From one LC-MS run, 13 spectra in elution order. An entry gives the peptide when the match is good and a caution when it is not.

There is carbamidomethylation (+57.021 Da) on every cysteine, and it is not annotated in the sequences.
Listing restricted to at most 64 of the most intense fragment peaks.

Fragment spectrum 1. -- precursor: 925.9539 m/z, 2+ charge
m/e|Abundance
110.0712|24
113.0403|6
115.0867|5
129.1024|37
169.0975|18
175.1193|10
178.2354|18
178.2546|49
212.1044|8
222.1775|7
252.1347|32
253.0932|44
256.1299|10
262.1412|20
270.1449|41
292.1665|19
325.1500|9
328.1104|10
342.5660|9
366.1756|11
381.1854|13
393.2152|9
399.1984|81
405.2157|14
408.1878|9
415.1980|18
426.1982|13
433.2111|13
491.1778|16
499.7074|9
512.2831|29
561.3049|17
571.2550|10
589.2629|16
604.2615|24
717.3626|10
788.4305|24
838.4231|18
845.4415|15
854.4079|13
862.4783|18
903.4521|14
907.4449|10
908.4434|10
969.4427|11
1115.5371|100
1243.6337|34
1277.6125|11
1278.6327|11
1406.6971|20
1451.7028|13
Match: SSPATYKPDDYIIHDK picked at isotope +1 (0.99)
Peak assignments: 1115.5371 y9+, 399.1984 y3+, 253.0932 HD internal, 270.1449 PAT internal, 129.1024 y1-H2O+, 1243.6337 y10+, 252.1347 PAT-H2O internal, 512.2831 y4+, 604.2615 b11-H2O++, 788.4305 y6+, 110.0712 immonium H, 262.1412 y2+, 1406.6971 y11+, 292.1665 YK internal, 838.4231 y14++, 169.0975 PA internal, 561.3049 PATYK internal, 589.2629 b6-H2O+, 491.1778 PDDY internal, 903.4521 y7+, 1451.7028 b13+, 381.1854 y3-H2O+, 426.1982 b5-H2O+, 433.2111 PATY internal, 366.1756 IHD internal, 256.1299 SPA internal, 717.3626 b7-H2O+, 325.1500 b4-H2O+, 393.2152 TYK internal

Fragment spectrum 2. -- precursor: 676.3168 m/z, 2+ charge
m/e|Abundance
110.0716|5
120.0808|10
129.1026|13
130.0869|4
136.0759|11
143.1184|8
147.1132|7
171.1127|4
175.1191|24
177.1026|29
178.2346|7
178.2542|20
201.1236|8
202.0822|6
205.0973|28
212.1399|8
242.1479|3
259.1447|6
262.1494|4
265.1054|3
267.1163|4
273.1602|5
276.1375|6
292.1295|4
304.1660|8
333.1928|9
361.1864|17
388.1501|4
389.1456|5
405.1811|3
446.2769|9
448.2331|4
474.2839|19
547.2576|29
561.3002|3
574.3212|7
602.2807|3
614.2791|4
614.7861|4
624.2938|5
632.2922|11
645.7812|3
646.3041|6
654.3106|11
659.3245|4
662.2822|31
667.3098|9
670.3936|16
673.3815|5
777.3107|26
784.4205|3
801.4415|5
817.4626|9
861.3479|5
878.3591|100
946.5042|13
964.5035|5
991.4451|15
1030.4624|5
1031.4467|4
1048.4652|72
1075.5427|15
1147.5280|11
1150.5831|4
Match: GFVGITDN[+0.9840]GNNSR (0.99)
Peak assignments: 878.3591 y8+, 1048.4652 y10+, 662.2822 y6+, 177.1026 a2+, 547.2576 y5+, 205.0973 b2+, 777.3107 y7+, 175.1191 y1+, 361.1864 b4+, 991.4451 y9+, 1147.5280 y11+, 120.0808 immonium F, 333.1928 a4+, 667.3098 prec-H2O++, 304.1660 b3+, 143.1184 GI-CO internal, 202.0822 NS internal, 1030.4624 y10-H2O+, 262.1494 y2+, 1031.4467 y10-NH3+, 171.1127 GI internal

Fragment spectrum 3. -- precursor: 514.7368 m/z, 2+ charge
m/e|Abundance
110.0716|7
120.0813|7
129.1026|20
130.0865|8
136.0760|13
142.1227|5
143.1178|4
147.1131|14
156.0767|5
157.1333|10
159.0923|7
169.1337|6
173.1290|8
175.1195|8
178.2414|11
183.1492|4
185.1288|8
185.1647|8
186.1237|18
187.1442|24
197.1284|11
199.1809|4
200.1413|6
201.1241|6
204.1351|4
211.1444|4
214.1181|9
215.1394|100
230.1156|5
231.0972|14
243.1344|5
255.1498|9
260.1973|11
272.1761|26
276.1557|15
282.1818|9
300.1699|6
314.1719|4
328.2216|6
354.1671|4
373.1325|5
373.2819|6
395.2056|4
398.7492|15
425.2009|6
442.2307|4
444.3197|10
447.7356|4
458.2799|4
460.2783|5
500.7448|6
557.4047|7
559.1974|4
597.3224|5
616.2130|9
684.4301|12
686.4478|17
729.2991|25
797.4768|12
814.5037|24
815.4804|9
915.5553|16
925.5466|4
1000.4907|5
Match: WILGGECGH (0.75); else another sequence or form (0.25)
Peak assignments: 272.1761 a2+, 729.2991 y7+, 616.2130 y6+, 159.0923 immonium W, 110.0716 immonium H, 300.1699 b2+, 373.1325 y3+, 156.0767 y1+, 559.1974 y5+

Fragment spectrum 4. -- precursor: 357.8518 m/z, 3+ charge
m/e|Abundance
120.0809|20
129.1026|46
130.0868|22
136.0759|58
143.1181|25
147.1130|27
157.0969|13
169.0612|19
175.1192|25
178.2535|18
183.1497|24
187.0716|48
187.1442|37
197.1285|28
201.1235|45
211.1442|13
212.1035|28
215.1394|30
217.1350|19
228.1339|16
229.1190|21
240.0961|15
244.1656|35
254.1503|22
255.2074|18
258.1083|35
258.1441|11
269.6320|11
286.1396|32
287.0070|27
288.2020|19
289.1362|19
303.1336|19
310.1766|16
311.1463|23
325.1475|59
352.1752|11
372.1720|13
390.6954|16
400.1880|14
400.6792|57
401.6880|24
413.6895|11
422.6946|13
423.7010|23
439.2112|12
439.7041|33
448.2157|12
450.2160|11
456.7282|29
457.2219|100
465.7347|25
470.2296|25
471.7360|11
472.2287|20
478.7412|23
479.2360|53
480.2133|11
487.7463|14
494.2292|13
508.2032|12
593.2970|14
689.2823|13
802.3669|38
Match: PLTGLEIYK and a calcium ion in place of two protons (+37.947 Da), position not fixed by the fragments (0.90)
Peak assignments: 136.0759 immonium Y, 479.2360 y8-NH3++, 129.1026 y1-H2O+, 147.1130 y1+, 183.1497 a2+, 478.7412 y8-H2O++, 130.0868 y1-NH3+, 310.1766 y2+, 487.7463 y8++, 422.6946 y7-NH3++, 211.1442 b2+, 372.1720 y6-NH3++, 352.1752 y5++

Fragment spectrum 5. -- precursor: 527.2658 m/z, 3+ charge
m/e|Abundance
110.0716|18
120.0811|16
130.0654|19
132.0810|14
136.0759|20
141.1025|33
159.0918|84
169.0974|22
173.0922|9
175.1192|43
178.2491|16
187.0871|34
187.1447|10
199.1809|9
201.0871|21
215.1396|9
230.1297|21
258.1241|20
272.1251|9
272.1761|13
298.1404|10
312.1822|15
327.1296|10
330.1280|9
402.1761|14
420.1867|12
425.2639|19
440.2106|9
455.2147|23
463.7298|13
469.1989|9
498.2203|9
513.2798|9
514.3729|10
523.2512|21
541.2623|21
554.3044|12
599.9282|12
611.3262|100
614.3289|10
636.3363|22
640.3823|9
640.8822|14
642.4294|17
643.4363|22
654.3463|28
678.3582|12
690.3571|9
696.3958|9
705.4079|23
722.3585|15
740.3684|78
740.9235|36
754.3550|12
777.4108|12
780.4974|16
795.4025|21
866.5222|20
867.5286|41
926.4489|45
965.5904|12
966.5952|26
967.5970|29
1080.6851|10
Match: GT[-18.0106]ADLTLWEGEIHR (0.45); else GTAD[-18.0106]LTLWEGEIHR (0.35); else GTADLT[-18.0106]LWEGEIHR (0.10)
Positional isomers that this scan does not fully resolve.
Peak assignments (best match): 611.3262 y5+, 159.0918 immonium W, 740.3684 y6+, 926.4489 y7+, 175.1192 y1+, 654.3463 b7+, 455.2147 y7-NH3++, 636.3363 b7-H2O+, 541.2623 b6+, 523.2512 b6-H2O+, 425.2639 y3+, 110.0716 immonium H, 722.3585 y6-H2O+, 463.7298 y7++, 554.3044 y4+, 327.1296 b4+, 187.1447 LT-CO internal, 215.1396 LT internal, 440.2106 b5+

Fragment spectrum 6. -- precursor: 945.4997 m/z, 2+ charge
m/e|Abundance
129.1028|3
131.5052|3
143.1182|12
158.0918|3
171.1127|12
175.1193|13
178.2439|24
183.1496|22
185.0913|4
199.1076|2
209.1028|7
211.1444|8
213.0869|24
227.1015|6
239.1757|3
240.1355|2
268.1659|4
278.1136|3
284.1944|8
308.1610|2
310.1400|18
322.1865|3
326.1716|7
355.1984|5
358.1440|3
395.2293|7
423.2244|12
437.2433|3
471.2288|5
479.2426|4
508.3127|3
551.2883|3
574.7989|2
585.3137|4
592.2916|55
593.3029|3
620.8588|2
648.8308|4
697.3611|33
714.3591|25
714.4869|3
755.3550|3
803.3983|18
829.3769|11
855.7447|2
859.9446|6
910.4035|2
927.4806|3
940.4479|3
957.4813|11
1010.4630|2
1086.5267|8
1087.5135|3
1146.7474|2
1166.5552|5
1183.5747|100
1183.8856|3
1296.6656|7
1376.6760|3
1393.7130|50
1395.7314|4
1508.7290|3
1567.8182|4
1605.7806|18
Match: GLLPDPLPEKDYNYVR picked at isotope +1 (0.99)
Peak assignments: 1183.5747 y9+, 592.2916 y9++, 1393.7130 y11+, 697.3611 y11++, 714.3591 y5+, 213.0869 PD internal, 183.1496 LP-CO internal, 1605.7806 y13+, 803.3983 y13++, 310.1400 PDP internal, 175.1193 y1+, 143.1182 a2+, 423.2244 LPDP internal, 171.1127 b2+, 829.3769 y6+, 957.4813 y7+, 284.1944 b3+, 211.1444 LP internal, 1086.5267 y8+, 326.1716 LPD internal, 1296.6656 y10+, 859.9446 y14++, 227.1015 PE internal, 355.1984 PEK internal, 1166.5552 y9-NH3+, 648.8308 y10++, 185.0913 PD-CO internal, 1508.7290 y12+, 437.2433 y3+, 278.1136 YN internal, 1376.6760 y11-NH3+, 551.2883 y4+, 940.4479 y7-NH3+, 158.0918 y1-NH3+, 199.1076 PE-CO internal

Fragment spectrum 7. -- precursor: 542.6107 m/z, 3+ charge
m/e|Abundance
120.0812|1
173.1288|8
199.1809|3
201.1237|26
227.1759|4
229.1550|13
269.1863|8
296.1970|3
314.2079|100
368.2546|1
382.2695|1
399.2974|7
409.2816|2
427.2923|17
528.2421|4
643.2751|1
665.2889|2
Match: unknown

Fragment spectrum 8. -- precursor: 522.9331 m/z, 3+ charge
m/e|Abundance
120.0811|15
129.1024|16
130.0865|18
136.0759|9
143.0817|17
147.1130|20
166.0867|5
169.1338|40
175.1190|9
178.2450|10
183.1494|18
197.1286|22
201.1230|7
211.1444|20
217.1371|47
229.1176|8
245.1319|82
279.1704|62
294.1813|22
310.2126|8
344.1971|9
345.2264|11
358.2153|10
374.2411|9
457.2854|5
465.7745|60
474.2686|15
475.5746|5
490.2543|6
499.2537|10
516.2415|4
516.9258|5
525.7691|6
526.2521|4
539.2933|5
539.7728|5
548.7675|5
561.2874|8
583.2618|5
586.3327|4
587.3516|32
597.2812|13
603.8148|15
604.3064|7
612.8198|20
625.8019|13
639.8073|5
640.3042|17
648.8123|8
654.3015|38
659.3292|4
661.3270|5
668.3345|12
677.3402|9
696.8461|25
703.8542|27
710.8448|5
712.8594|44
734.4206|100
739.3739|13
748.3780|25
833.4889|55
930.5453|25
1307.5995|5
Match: AAAEFGIPVIADGGIK + a calcium ion in place of two protons (+37.947 Da) (site open) (0.90)
Peak assignments: 712.8594 y14++, 703.8542 y14-H2O++, 748.3780 y15++, 147.1130 y1+, 612.8198 y12++, 130.0865 y1-NH3+, 143.0817 b2+, 129.1024 y1-H2O+, 120.0811 immonium F, 603.8148 y12-H2O++, 739.3739 b8-H2O+, 668.3345 y13-H2O++, 499.2537 y15+++, 677.3402 y13++, 374.2411 y4+, 310.2126 IPV internal, 604.3064 y12-NH3++, 516.9258 prec-H2O+++, 1307.5995 b14+, 475.5746 y14+++

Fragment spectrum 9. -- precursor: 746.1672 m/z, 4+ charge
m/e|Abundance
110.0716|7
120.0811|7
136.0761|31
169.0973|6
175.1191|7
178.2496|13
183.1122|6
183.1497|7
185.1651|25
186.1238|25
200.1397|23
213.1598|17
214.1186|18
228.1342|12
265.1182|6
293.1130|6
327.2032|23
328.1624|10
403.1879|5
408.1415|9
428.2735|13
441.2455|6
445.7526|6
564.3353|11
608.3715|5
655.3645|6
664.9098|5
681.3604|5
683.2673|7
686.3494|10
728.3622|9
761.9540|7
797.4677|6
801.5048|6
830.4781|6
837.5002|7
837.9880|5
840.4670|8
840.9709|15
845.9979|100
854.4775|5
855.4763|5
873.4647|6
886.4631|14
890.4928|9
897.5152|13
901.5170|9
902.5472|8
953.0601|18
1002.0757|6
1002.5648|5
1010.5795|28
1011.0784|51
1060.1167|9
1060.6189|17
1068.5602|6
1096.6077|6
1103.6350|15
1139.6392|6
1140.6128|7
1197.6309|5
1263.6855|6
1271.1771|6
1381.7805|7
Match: LVNLDGYSVDTIPAGHLLVIPHLDRPR picked at isotope +1 (0.99)
Peak assignments: 845.9979 y15++, 1011.0784 y18++ iso1, 136.0761 immonium Y, 1010.5795 y18++, 185.1651 a2+, 186.1238 VN-CO internal, 200.1397 NL-CO internal, 327.2032 b3+, 214.1186 VN internal, 953.0601 y17++, 1060.6189 y19++ iso1, 213.1598 b2+, 1103.6350 y20++, 428.2735 y3+, 228.1342 NL internal, 564.3353 y15+++, 890.4928 y7+, 1060.1167 y19++, 902.5472 y16++, 175.1191 y1+, 761.9540 y13++, 110.0716 immonium H, 445.7526 y7++, 797.4677 y14++, 1271.1771 y23++, 873.4647 y7-NH3+, 169.0973 PA internal, 608.3715 y10++, 664.9098 y11++

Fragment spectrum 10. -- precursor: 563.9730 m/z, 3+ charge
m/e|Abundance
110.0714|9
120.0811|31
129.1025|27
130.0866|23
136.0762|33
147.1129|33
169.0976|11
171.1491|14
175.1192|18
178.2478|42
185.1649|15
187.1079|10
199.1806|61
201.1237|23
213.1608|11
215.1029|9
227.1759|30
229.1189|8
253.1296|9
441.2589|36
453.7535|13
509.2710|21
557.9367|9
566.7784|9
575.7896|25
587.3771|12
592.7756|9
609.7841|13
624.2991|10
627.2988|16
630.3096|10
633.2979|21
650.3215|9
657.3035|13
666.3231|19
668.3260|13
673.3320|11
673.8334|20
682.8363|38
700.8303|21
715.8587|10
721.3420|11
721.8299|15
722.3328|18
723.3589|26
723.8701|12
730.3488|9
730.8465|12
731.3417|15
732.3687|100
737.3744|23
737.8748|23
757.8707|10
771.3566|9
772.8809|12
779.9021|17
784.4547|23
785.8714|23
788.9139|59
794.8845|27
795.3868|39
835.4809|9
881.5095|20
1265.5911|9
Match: ILVVDDEPAIVELVK + a calcium ion in place of two protons (+37.947 Da) (site open) (0.90)
Peak assignments: 732.3687 y13++, 199.1806 a2+, 788.9139 y14++, 682.8363 y12++, 147.1129 y1+, 227.1759 b2+, 129.1025 y1-H2O+, 723.3589 y13-H2O++, 575.7896 y10++, 130.0866 y1-NH3+, 633.2979 y11++, 673.8334 y12-H2O++, 779.9021 y14-H2O++, 587.3771 y5+, 624.2991 y11-H2O++, 1265.5911 y11+, 566.7784 y10-H2O++

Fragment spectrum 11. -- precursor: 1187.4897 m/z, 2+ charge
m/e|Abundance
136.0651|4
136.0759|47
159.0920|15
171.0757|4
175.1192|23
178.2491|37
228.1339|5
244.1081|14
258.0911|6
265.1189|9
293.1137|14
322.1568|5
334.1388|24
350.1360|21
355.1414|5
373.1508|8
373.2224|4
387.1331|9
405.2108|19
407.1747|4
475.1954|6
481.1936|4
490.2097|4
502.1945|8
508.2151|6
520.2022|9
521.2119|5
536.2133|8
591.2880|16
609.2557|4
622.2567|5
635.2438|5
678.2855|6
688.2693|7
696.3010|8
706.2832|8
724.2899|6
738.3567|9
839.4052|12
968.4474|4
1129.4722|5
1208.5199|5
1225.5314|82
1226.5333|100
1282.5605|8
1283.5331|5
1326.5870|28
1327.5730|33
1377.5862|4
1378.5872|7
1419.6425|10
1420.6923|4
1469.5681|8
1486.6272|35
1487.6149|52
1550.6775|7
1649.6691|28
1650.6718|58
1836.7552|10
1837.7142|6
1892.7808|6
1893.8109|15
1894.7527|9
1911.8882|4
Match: STYEGWYCTPCETFWTER picked at isotope +1 (0.99)
Peak assignments: 1226.5333 y9+ iso1, 1225.5314 y9+, 1650.6718 y12+ iso1, 136.0759 immonium Y, 1649.6691 y12+, 1326.5870 y10+, 334.1388 b3-H2O+, 175.1192 y1+, 350.1360 YEG internal, 405.2108 y3+, 591.2880 y4+, 159.0920 immonium W, 293.1137 YE internal, 244.1081 GW internal, 839.4052 y6+, 738.3567 y5+, 387.1331 PCE internal, 265.1189 TY internal, 520.2022 b5-H2O+, 696.3010 a6+, 706.2832 b6-H2O+, 536.2133 YEGW internal, 373.1508 EGW internal, 724.2899 b6+, 1892.7808 y14+, 258.0911 PC internal, 355.1414 EGW-H2O internal, 171.0757 b2-H2O+, 481.1936 b4+, 968.4474 y7+, 407.1747 GWY internal

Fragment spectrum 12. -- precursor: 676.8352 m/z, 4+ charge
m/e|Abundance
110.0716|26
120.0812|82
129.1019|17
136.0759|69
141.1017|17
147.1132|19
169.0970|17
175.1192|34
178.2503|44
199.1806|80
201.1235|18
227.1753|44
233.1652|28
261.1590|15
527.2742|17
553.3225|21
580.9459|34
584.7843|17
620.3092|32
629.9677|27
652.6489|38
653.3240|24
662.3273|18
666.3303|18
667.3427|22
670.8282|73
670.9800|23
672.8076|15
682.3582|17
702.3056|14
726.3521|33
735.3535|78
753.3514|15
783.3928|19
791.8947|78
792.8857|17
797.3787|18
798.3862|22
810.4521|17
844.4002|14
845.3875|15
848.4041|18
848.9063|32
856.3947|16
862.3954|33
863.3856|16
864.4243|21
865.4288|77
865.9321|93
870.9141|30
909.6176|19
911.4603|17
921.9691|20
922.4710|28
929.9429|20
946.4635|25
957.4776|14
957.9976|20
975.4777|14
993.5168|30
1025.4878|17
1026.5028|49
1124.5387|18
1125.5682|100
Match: EGYEQIAAIFLETADNEKEHAK[+42.0106]R (0.85); else another sequence or form (0.15)
Peak assignments: 865.9321 y14++ iso1, 120.0812 immonium F, 735.3535 y12++, 791.8947 y13++, 865.4288 y14++, 670.8282 y11++, 136.0759 immonium Y, 175.1192 y1+, 862.3954 b8+, 726.3521 y12-H2O++, 620.3092 y10++, 922.4710 y7-NH3+, 233.1652 IF-CO internal, 110.0716 immonium H, 553.3225 y4+, 921.9691 y15++, 584.7843 y9++, 810.4521 y6+, 527.2742 y8++, 682.3582 y5+, 261.1590 IF internal, 702.3056 b6-H2O+, 975.4777 b9+, 957.4776 y16++

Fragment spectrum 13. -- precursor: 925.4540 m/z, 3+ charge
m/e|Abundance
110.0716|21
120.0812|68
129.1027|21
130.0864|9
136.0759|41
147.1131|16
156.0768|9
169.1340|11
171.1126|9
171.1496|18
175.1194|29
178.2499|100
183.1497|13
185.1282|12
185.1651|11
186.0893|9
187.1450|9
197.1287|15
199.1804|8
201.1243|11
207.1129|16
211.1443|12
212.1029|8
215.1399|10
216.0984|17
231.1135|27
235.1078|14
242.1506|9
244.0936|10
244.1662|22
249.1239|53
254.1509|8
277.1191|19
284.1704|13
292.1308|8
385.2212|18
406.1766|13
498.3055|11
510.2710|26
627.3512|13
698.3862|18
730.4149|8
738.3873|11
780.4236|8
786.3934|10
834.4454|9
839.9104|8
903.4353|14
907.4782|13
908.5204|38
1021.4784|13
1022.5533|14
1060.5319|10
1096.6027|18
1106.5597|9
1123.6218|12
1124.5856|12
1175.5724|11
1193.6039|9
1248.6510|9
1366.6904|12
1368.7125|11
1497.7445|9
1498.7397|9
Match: VPVLFYDPSPNGAEYNTEANTFSLK picked at isotope +1 (0.55); else another sequence or form (0.45)
Peak assignments: 120.0812 immonium F, 136.0759 immonium Y, 129.1027 y1-H2O+, 147.1131 y1+, 197.1287 b2+, 169.1340 a2+, 130.0864 y1-NH3+, 834.4454 b7+, 1106.5597 y10-H2O+, 780.4236 y7+

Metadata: Sample organism: Moorella thermoacetica ATCC 39073. The sample: strain: ATCC 39073. The proteins had been digested by trypsin. Which instrument and fragmentation? Orbitrap Fusion Lumos and HCD.